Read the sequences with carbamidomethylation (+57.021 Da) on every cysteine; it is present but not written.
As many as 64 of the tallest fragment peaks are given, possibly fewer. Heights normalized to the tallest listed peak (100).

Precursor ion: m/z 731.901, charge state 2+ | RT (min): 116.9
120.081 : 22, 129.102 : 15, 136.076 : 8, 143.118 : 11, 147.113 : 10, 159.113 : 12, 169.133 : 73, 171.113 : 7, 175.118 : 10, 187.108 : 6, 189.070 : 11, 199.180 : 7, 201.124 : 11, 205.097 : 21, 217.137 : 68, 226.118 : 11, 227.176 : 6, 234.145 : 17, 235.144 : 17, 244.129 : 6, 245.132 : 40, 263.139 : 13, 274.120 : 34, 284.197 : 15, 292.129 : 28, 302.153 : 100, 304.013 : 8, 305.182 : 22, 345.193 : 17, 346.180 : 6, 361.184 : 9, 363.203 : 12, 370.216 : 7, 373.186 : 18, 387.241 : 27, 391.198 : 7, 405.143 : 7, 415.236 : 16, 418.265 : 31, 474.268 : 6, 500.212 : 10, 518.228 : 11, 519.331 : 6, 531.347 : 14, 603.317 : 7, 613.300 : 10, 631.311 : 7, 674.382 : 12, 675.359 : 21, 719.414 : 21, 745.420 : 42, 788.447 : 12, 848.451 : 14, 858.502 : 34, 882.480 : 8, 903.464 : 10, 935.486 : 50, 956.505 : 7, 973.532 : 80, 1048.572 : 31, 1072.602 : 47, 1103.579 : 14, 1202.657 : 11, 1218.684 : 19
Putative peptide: LMGLLSEGMILASK
Posterior probability: 90%
Calculated monoisotopic mass: 1461.7935 Da | Intensity explained: 42% | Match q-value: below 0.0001 | Residues the ladder does not order: G8-M9
Identified fragments: 129.102 y1-H2O+ | 147.113 y1+ | 217.137 a2+ | 234.145 y2+ | 245.132 b2+ | 284.197 internal GLL | 302.153 b3+ | 305.182 y3+ | 387.241 a4+ | 405.143 internal SEGM | 415.236 b4+ | 418.265 y4+ | 531.347 y5+ | 675.359 y13++ | 719.414 y7+ | 848.451 y8+ | 935.486 y9+ | 1048.572 y10+ | 1218.684 y12+

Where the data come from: Sample organism: Helicobacter cinaedi CCUG 18818 = ATCC BAA-847. Bacterial cells lysed in SDS/urea, reduced with DTT, alkylated with iodoacetamide, trypsin digested, StageTip desalted; nanoLC on 50 cm C18 column, Q Exactive HF-X DDA top-15 HCD; Mascot and X! Tandem search. The sample: strain: ATCC BAA-847. The digestion used trypsin.